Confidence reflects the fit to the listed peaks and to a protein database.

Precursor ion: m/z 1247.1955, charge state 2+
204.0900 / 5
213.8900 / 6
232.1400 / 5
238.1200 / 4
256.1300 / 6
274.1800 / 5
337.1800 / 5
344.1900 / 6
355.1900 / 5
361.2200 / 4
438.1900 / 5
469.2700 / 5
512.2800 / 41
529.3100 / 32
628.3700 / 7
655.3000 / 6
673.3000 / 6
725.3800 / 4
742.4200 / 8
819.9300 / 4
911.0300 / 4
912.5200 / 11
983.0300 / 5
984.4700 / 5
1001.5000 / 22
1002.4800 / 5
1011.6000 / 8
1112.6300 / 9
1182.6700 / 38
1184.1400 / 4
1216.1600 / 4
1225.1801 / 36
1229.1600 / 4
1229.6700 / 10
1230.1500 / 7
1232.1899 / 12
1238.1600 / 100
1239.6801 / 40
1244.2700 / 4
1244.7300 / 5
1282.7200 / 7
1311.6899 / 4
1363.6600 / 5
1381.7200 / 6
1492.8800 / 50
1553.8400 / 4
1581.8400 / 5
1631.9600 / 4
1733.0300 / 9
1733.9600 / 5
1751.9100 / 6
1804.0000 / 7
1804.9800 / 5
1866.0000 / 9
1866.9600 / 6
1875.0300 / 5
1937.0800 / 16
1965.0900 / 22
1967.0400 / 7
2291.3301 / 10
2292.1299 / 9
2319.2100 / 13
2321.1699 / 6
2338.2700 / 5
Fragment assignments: {"y3 +SVR": 361.2200, "y5 +PA": 529.3100, "y6 +V": 628.3700, "y7 +N": 742.4200, "y9 +GL": 912.5200, "y10 +V": 1011.6000, "y11 +T": 1112.6300, "y15": 1492.8800, "y18²⁺ +ATR": 911.0300, "y24²⁺": 1182.6700, "b10": 1001.5000, "b14": 1381.7200, "b16 +TV": 1581.8400, "b17²⁺ +G": 819.9300, "b19 +LN": 1866.0000, "b20 +V": 1965.0900, "b20²⁺": 983.0300, "y3-NH3": 344.1900, "y5-NH3": 512.2800, "y7-NH3": 725.3800, "y16-NH3": 1631.9600, "y17-NH3": 1733.0300, "b7-H2O": 655.3000, "b10-NH3": 984.4700, "b18-H2O": 1733.9600, "a20": 1937.0800, "int(PAS-H2O)": 238.1200, "int(PAS)": 256.1300}
Assignment: ESLSGQAATRPLVATVGLNVPASVR
ID confidence: 90%
Modifications: none; Formula: C107H185N33O35; Theoretical neutral mass: 2492.3711 Da; Error: +2.1 ppm; Intensity explained: 48%; Backbone bonds with an ion: 11 of 24; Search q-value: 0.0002; Protein match: Cytochrome b-c1 complex subunit Rieske, mitochondrial (Uqcrfs1, P20788); Location: 53-77; Taxon: Rattus norvegicus; Measured neutral mass: 2492.376 Da; Order not shown by the fragments: S2-A7, A8-R10, P11-A14, P21-A22, S23-R25

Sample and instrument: The sample was sourced from Rattus norvegicus. Digestion: trypsin. Spectra were acquired on Q Exactive HF-X.